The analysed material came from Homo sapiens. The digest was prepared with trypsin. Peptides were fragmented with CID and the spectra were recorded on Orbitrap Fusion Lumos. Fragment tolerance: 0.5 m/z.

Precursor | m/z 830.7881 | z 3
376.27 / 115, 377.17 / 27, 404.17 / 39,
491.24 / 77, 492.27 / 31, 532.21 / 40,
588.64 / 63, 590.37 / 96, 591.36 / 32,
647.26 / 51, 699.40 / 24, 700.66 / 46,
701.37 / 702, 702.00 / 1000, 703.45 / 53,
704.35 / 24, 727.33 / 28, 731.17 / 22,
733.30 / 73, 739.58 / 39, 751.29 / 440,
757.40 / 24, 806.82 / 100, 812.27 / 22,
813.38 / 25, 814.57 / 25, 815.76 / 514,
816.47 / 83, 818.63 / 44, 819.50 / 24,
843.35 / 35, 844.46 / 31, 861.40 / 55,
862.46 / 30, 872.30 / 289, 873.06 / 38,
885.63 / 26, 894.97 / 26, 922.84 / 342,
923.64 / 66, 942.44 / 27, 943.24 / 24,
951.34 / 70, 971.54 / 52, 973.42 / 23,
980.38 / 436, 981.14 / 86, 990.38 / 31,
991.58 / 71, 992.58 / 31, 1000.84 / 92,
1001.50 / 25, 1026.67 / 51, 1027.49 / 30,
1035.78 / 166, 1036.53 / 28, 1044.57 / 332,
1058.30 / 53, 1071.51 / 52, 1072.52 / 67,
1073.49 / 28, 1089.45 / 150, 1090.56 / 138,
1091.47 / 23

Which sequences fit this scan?
1. FGAQQDTIEVPEK(tmt)DLVDK(tmt) - 0.99

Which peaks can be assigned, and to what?
376.27 → y1
377.17 → y1 isotope
404.17 → b4
491.24 → y2
492.27 → y2 isotope
532.21 → b5
590.37 → y3
591.36 → y3 isotope
647.26 → b6
701.37 → y8++
703.45 → y4
704.35 → y4 isotope
751.29 → y9++
815.76 → y10++
843.35 → b8-H2O
861.40 → b8
862.46 → b8 isotope
872.30 → y11++
922.84 → y12++
980.38 → y13++
990.38 → b9
1000.84 → b16++
1044.57 → y14++
1071.51 → b10-H2O
1089.45 → b10

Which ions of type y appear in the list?
y1, y2, y3, y4, y8, y9, y10, y11, y12, y13 and y14.